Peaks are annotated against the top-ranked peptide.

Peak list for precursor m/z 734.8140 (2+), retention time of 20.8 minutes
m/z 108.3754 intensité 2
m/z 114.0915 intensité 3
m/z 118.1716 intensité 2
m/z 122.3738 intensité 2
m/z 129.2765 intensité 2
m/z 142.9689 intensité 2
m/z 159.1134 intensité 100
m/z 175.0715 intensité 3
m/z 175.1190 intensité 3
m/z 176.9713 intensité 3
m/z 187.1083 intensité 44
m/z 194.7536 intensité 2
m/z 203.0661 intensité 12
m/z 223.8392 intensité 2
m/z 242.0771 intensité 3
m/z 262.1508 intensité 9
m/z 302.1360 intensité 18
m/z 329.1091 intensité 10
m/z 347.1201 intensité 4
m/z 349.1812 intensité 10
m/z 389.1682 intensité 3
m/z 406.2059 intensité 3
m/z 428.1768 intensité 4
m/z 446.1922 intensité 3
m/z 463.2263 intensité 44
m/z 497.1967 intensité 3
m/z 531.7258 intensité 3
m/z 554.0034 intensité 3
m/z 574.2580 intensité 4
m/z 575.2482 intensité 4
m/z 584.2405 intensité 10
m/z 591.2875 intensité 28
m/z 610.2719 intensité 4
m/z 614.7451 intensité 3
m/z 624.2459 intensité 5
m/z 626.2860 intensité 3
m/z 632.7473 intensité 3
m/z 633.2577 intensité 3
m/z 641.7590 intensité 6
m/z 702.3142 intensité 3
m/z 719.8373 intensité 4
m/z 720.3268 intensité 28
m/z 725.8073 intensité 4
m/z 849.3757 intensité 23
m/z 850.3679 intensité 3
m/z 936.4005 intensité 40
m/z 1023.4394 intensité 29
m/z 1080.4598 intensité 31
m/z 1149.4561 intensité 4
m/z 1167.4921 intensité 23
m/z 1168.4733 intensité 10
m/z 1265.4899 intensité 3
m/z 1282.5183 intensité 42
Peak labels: y1 +R 175.1190, y2 +S 262.1508, y3 +S 349.1812, y4 +G 406.2059, y5 +G 463.2263, y6 +Q 591.2875, y7 +E 720.3268, y8 +E 849.3757, y9 +S 936.4005, y10 +S 1023.4394, y11 +G 1080.4598, y12 +S 1167.4921, y12^2+ 584.2405, y13 +D 1282.5183, y13^2+ 641.7590, b2 +SV 187.1083, b3 +D 302.1360, b4 +S 389.1682, b5 +G 446.1922, y6-17 574.2580, y7-18 702.3142, y11-18^2+ 531.7258, y12-18^2+ 575.2482, y13-17 1265.4899, y13-18^2+ 632.7473, y13-17^2+ 633.2577, b5-18 428.1768, a2 159.1134, prec-18^2+ 725.8073, int SS 175.0715, int DS 203.0661, int DSGS 347.1201
Top candidate: SVDSGSSEEQGGSSR (0.99)
Modifications: none
Bond coverage: 13 of 14
Protein match: Polymeric immunoglobulin receptor (PIGR, P01833)
Taxon: Homo sapiens
Residues whose order the peaks leave open: S1-V2

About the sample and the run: The sample was taken from Homo sapiens. Sample details: material: colorectal tissue, microdissected cells (FFPE); clinical group: adenoma. Dissociation method: HCD.